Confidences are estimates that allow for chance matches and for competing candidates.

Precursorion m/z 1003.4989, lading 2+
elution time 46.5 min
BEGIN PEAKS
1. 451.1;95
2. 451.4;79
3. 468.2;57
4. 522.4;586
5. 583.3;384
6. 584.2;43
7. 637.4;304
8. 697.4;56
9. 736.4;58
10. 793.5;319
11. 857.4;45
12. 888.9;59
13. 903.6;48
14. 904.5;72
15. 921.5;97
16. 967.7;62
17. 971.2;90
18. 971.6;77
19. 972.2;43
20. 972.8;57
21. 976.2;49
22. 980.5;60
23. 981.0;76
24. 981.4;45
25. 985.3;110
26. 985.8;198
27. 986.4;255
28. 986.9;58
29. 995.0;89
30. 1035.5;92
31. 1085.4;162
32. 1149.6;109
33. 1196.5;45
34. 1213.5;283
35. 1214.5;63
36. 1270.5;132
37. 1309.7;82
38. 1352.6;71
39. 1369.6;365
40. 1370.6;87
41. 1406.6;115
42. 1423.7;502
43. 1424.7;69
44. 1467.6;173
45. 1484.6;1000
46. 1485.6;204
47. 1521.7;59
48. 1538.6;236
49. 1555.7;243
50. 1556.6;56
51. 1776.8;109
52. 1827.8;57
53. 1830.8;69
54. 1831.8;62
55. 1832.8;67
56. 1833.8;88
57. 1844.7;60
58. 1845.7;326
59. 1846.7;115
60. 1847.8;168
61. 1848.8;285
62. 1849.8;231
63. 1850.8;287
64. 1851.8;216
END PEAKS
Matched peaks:
451.1 → y1 +K[TMTpro]
522.4 → y2 +A
637.4 → y3 +D
736.4 → y4 +V
793.5 → y5 +G
921.5 → y6 +Q
1035.5 → y7 +N
1149.6 → y8 +N
1309.7 → y9 +C[Carbamidomethyl]
1423.7 → y10 +N
468.2 → b1 +[TMTpro]-Y
583.3 → b2 +D
697.4 → b3 +N
857.4 → b4 +C[Carbamidomethyl]
971.2 → b5 +N
1085.4 → b6 +N
1213.5 → b7 +Q
1270.5 → b8 +G
1369.6 → b9 +V
1484.6 → b10 +D
1555.7 → b11 +A
903.6 → y6-H2O
904.5 → y6-NH3
1406.6 → y10-NH3
1521.7 → y11-NH3
1196.5 → b7-NH3
1352.6 → b9-NH3
1467.6 → b10-NH3
1538.6 → y11 or b11-NH3
584.2 → b2 iso1
1214.5 → b7 iso1
1370.6 → b9 iso1
1424.7 → y10 iso1
1485.6 → b10 iso1
1556.6 → b11 iso1
Rank 1: [TMTpro]-YDNC[Carbamidomethyl]NNQGVDAK[TMTpro] (99%)
Modified residues: a TMTpro tag on the N-terminus, carbamidomethylation on C4 and a TMTpro tag on K12 | Calculated monoisotopic mass: 2004.9820 Da | Mass error: +0.6 ppm | Bond coverage: 11 of 11 | Residues whose order the peaks leave open: none

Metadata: The sample was obtained from Streptomyces formicae. Recorded for this sample: material: whole-cell biomass; medium: SFM agar; time: 5 days growth. Peptides were produced with trypsin as the protease. Fragmentation was carried out by CID, with Orbitrap Eclipse as the instrument. Fragment m/z values are accurate only to about 0.5.